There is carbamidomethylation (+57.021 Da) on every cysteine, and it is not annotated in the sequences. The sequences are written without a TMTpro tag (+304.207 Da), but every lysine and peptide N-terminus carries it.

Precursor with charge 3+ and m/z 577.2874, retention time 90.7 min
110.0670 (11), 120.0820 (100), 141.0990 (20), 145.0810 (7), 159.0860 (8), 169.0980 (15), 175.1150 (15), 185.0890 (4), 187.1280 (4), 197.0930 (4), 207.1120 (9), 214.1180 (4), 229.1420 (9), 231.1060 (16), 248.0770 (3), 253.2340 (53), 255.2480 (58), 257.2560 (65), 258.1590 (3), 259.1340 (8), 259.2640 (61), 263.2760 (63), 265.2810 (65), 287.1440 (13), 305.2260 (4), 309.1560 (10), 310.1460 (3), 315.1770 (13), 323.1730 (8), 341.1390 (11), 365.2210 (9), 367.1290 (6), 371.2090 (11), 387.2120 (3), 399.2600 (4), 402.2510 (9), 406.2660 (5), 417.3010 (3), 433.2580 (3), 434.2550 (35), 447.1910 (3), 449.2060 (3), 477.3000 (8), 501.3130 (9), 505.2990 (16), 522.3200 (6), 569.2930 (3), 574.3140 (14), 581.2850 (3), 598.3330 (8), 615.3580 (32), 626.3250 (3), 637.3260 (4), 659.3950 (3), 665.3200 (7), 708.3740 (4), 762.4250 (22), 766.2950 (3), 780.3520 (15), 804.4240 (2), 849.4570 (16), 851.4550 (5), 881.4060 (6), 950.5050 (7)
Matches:
  EACDTSFNVNLR 99%
Molecular formula: C66[13C]7H117N19[15N]2O25S | Precursor error: -1.3 ppm | Bond coverage: 9 of 11 | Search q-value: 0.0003 | Precursor neutral mass: 1728.840 Da | Order taken from the database: N10-R12
Peak labels: 402.2510 -> y3; 501.3130 -> y4; 615.3580 -> y5; 762.4250 -> y6; 849.4570 -> y7; 950.5050 -> y8; 434.2550 -> b1; 505.2990 -> b2; 665.3200 -> b3; 780.3520 -> b4; 881.4060 -> b5; 598.3330 -> y5-NH3; 406.2660 -> a1; 477.3000 -> a2; 637.3260 -> a3; 120.0820 -> immonium F

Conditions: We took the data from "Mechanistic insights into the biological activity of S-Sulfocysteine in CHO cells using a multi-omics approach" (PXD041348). Origin (species): Cricetulus griseus. Sample details: run type: fraction series; strain: CHO-K1 GS; material: cells; extract: tryptic peptides, high pH reversed-phase fraction; fraction: fraction 2. Proteins were cut into peptides with trypsin. Data were collected on timsTOF Pro.